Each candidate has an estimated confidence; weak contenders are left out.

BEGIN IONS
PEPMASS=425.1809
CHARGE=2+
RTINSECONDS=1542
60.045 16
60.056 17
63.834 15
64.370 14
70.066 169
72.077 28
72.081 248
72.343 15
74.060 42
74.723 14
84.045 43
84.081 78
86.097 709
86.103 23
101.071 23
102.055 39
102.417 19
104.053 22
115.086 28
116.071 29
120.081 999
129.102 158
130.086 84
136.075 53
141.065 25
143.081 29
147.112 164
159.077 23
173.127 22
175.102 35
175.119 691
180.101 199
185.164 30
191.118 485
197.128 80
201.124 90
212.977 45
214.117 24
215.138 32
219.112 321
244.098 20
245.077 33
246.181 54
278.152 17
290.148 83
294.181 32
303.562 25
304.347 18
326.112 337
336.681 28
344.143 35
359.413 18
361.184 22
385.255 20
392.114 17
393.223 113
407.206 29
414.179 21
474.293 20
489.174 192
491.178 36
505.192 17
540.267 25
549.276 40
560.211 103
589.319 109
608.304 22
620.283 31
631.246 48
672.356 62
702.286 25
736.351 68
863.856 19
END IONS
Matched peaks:
* 175.119 = y1
* 326.112 = y2
* 489.174 = y3
* 560.211 = y4
* 631.246 = y5
* 702.286 = y6
* 219.112 = b2
* 290.148 = b3
* 361.184 = b4
* 191.118 = a2
* 115.086 = internal-AA-CO
* 143.081 = internal-AA
* 214.117 = internal-AAA
* 120.081 = F immonium
* 136.075 = Y immonium
ID: FAAAYC[+47.9847]R (confidence 90%)
Modifications: trioxidation on C6; Elemental formula: C36H52N10O12S; Calculated mass: 848.3487 Da; Share of listed intensity explained: 50%; Neutral mass: 848.347 Da

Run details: Organism of origin: Bos taurus. Kidney cortex and medulla powder was lysed, separated by SDS-PAGE, and each lane cut into 10 slices for in-gel trypsin digestion. Peptides were run on EASY-nLC 1200 C18 nanoLC with a Q Exactive HF Orbitrap; slice data merged per animal. Proteins were cut into peptides with trypsin. Measurements were performed with Q Exactive HF as the instrument.